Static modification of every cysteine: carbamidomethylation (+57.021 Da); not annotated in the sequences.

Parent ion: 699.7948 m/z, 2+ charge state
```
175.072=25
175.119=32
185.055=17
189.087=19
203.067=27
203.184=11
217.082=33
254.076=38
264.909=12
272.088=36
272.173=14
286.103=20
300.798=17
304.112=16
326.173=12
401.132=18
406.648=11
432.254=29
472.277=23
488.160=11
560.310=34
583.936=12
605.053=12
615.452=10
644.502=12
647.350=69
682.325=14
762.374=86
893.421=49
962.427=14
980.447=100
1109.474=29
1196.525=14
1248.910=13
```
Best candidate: DSSESMDSGAGSIR (confidence 0.99)
Modified residues: none | Molecular formula: C52H87N17O26S | Theoretical neutral mass: 1397.5729 Da | Precursor error: +1.5 ppm | Bond coverage: 9 of 13 | Measured neutral mass: 1397.575 Da | Specificity: one end was not made by the enzyme | Stretches of unproven order: D1-S2, G9-A10, G11-I13
Peak annotations:
175.119: y1
432.254: y4
560.310: y6
647.350: y7
762.374: y8
893.421: y9
980.447: y10
1109.474: y11
1196.525: y12
203.067: b2
962.427: y10-H2O
185.055: b2-H2O
272.088: b3-H2O
401.132: b4-H2O
488.160: b5-H2O
175.072: a2
189.087: int. SE-CO
217.082: int. SE
286.103: int. SSE-H2O
304.112: int. SSE

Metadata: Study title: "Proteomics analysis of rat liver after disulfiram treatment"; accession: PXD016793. The sample under study is from Rattus norvegicus. Conditions of this sample: strain: Sprague-Dawley; material: liver; treatment: disulfiram; dose: 100 mg/kg body weight; medium: standard diet; time: 12 weeks. The proteins had been digested by trypsin. Recorded with HCD fragmentation (instrument: Q Exactive).